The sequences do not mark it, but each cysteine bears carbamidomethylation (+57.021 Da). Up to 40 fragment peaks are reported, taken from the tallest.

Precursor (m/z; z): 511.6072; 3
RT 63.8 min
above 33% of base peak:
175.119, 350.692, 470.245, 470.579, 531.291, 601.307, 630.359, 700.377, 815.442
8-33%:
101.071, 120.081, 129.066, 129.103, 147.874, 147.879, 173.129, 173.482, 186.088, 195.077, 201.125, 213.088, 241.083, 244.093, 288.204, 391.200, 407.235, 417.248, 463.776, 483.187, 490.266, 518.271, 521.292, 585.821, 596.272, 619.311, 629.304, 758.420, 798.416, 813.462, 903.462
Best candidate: FKDVEVGQVNEIR (99%)
Modifications: none | Calculated monoisotopic mass: 1531.7995 Da | Mass error: +0.2 ppm | Share of listed intensity explained: 46% | Protein: Paraquat-inducible protein B (pqiB, Q726I1) | Stretches of unproven order: F1-D3
Peak assignments: y4 = 531.29 | y5 = 630.36 | y7 = 815.44 | b6-H2O++ = 350.69 | y1 = 175.12 | y7-NH3 = 798.42 | y2 = 288.20 | b5 = 619.31 | internal NE = 244.09 | imm. Q = 101.07 | b8 = 903.46 | internal GQ = 186.09 | y6 = 758.42 | y3 = 417.25 | b3 = 391.20 | imm. F = 120.08 | b4 = 490.27

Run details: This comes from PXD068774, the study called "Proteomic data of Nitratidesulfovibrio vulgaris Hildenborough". The biological source of the sample is Nitratidesulfovibrio vulgaris str. Hildenborough. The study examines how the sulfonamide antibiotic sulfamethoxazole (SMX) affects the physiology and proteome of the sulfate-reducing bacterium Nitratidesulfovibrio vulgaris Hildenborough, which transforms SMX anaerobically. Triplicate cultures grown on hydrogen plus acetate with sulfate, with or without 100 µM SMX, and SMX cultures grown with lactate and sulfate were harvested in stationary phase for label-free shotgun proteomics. Experimental condition: strain: Hildenborough DSM 644; material: whole cell pellet; treatment: no sulfamethoxazole; dose: 0 µM; medium: hydrogen, acetate, sulfate; time: day 31, late stationary phase; extract: tryptic digest of crude extract. Digestion enzyme: trypsin. Acquired on Orbitrap Fusion with HCD.